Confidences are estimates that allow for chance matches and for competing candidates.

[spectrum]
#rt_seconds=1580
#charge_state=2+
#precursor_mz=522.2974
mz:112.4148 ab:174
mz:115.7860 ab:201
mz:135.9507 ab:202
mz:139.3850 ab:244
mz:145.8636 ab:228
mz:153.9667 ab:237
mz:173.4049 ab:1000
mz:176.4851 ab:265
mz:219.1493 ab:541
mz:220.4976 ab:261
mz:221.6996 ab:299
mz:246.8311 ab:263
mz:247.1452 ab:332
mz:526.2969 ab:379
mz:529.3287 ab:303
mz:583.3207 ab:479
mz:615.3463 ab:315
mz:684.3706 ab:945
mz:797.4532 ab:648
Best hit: VFLTGPPGAGK
Est. probability: 99%
Chemical formula: C49H78N12O13; Error: -0.8 ppm; Backbone bonds with an ion: 5 of 10; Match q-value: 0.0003; Taxon: Ferrimicrobium acidiphilum; Order not fixed by the main ion series: V1-F2, P7-K11
Annotated peaks: y6 (526.2969), y7 (583.3207), y8 (684.3706), y9 (797.4532), b2 (247.1452), b6 (615.3463), a2 (219.1493)

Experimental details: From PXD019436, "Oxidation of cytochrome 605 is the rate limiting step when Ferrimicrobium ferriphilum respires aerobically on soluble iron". The sample comes from Ferrimicrobium acidiphilum DSM 19497. Experimental condition: strain: DSM 19497; material: cells. Proteolysis: trypsin. The instrument in this experiment was Orbitrap Fusion; ions were fragmented by HCD.